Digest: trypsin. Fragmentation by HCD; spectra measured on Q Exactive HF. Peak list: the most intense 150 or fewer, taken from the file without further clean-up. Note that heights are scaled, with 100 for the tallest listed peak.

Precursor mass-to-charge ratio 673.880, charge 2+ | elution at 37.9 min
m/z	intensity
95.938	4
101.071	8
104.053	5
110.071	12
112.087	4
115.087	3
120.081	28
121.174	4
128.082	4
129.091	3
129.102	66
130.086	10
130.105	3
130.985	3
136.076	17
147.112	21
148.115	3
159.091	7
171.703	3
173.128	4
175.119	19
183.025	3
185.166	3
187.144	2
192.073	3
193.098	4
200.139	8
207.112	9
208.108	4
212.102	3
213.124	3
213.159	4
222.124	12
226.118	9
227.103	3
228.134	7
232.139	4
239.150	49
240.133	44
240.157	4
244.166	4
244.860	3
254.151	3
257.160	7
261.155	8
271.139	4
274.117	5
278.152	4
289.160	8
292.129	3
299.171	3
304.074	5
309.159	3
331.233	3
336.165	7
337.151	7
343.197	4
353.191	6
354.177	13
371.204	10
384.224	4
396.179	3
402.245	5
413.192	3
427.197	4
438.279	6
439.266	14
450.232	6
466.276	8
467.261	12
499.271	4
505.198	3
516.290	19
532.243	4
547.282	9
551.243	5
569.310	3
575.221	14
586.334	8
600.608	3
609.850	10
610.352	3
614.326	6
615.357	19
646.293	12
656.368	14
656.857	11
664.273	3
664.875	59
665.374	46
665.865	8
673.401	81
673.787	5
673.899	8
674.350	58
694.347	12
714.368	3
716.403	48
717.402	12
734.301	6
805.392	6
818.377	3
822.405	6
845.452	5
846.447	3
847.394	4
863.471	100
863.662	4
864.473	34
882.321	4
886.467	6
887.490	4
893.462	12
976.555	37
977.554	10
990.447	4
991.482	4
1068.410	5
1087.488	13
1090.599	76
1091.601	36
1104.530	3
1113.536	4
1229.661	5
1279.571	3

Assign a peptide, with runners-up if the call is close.
QKNIFTVNINR
Confidence in the match: firm

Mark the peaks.
101.07 is a1; 112.09 is R-NH3 immonium; 120.08 is F immonium; 175.12 is y1; 200.14 is internal NI-CO; 228.13 is internal NI; 239.15 is b2-H2O; 240.13 is b2-NH3; 257.16 is b2; 289.16 is y2; 353.19 is b3-H2O; 354.18 is b3-NH3; 371.20 is b3; 402.25 is y3; 466.28 is b4-H2O; 467.26 is b4-NH3; 516.29 is y4; 609.85 is y10^2; 610.35 is y10^2 isotope; 614.33 is b5-NH3; 615.36 is y5; 664.88 is prec-H2O^2; 665.37 is prec-H2O^2 isotope; 716.40 is y6; 717.40 is y6 isotope; 863.47 is y7; 864.47 is y7 isotope; 976.56 is y8; 977.55 is y8 isotope; 1090.60 is y9; 1091.60 is y9 isotope

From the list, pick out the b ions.
b2 and b3.